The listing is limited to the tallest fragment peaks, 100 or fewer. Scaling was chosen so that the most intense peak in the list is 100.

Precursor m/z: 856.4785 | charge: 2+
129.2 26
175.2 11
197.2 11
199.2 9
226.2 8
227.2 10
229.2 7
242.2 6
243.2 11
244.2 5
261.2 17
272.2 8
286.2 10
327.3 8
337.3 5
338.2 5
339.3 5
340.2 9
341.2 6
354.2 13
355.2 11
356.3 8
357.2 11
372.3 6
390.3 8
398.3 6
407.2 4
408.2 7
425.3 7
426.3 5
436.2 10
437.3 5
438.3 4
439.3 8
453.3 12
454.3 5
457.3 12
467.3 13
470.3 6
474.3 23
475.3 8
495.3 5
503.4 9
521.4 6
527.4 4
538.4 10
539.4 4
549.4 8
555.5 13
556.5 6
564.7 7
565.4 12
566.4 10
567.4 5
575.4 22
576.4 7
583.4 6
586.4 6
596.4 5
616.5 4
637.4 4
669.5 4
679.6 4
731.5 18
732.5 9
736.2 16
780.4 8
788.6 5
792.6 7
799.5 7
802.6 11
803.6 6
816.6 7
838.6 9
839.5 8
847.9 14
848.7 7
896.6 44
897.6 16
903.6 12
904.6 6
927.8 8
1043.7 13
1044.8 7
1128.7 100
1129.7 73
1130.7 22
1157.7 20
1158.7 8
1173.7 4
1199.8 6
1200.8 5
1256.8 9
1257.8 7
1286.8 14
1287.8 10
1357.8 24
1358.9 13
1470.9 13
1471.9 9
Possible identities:
1) KIIAENFPNVEGKPR	99%
Mods: none
Monoisotopic mass: 1710.9417 Da
Precursor mass error: +0.4 ppm
Cleavages seen: 11 of 14
Taxon: Toxoplasma gondii
Neutral mass: 1710.942 Da
Order taken from the database: P8-V10, G12-K13
Annotation:
mz,ion
175.2,y_1
272.2,y_2
457.3,y_4
586.4,y_5
896.6,y_8
1043.7,y_9
1157.7,y_10
1286.8,y_11
1357.8,y_12
679.6,y_12 2+
1470.9,y_13
736.2,y_13 2+
792.6,y_14 2+
242.2,b_2
555.5,b_5
669.5,b_6
816.6,b_7
439.3,y_4-H2O
337.3,b_3-H2O
538.4,b_5-NH3
527.4,a_5
788.6,a_7
847.9,parent-H2O 2+
539.4,b_5-NH3 M+1
556.5,b_5 M+1
897.6,y_8 M+1
1044.8,y_9 M+1
1158.7,y_10 M+1
1287.8,y_11 M+1
1358.9,y_12 M+1
1471.9,y_13 M+1

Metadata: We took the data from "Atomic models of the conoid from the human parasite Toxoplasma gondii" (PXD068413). Species of origin: Toxoplasma gondii. The sample was digested using trypsin. MS instrument: Orbitrap Eclipse. Fragments were measured at unit resolution, so match them within 0.5 m/z.